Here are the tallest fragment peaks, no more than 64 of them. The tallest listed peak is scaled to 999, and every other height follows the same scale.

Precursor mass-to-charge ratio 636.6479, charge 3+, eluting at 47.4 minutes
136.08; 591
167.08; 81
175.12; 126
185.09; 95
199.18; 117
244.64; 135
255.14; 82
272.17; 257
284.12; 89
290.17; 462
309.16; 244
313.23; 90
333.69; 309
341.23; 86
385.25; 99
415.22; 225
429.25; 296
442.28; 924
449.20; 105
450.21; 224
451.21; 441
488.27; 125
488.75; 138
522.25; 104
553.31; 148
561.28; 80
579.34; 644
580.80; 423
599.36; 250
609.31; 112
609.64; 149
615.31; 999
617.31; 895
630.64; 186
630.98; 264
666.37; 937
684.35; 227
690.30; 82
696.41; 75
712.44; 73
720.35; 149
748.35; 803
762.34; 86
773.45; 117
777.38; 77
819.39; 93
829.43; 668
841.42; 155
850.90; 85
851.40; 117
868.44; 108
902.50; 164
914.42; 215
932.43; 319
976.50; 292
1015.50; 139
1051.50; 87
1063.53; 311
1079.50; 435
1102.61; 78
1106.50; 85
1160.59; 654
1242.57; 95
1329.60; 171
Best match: RAIM(+15.99)EMPSFYSHGLPR (prob. 99%)
Error: +1.9 ppm | Matched intensity: 81% | Backbone bonds with an ion: 13 of 15 | Protein match: Double-stranded RNA-specific adenosine deaminase (ADAR, P55265) | Protein's organism: Homo sapiens | Residues the ladder does not order: R1-I3
Peak assignments:
| m/z | ion |
|---|---|
| 175.12 | y1 |
| 272.17 | y2 |
| 385.25 | y3 |
| 442.28 | y4 |
| 579.34 | y5 |
| 290.17 | y5(2+) |
| 666.37 | y6 |
| 333.69 | y6(2+) |
| 829.43 | y7 |
| 415.22 | y7(2+) |
| 976.50 | y8 |
| 488.75 | y8(2+) |
| 1063.53 | y9 |
| 1160.59 | y10 |
| 580.80 | y10(2+) |
| 341.23 | b3 |
| 488.27 | b4 |
| 244.64 | b4(2+) |
| 617.31 | b5 |
| 309.16 | b5(2+) |
| 748.35 | b6 |
| 932.43 | b8 |
| 1079.50 | b9 |
| 1242.57 | b10 |
| 1329.60 | b11 |
| 762.34 | b13(2+) |
| 255.14 | y2-NH3 |
| 553.31 | b5-CH4SO |
| 684.35 | b6-CH4SO |
| 868.44 | b8-CH4SO |
| 914.42 | b8-H2O |
| 1015.50 | b9-CH4SO |
| 313.23 | a3 |
| 720.35 | a6 |
| 1051.50 | a9 |
| 615.31 | prec-CH4SO(3+) |
| 630.64 | prec-H2O(3+) |
| 630.98 | prec-NH3(3+) |
| 167.08 | int. PS-H2O |
| 185.09 | int. PS |
| 136.08 | imm. Y |

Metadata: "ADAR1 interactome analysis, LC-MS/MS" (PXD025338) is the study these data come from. The sample was prepared from Homo sapiens. Recorded for this sample: strain: HEK-293T; material: cells. Digest: trypsin. Acquired on Q Exactive with HCD.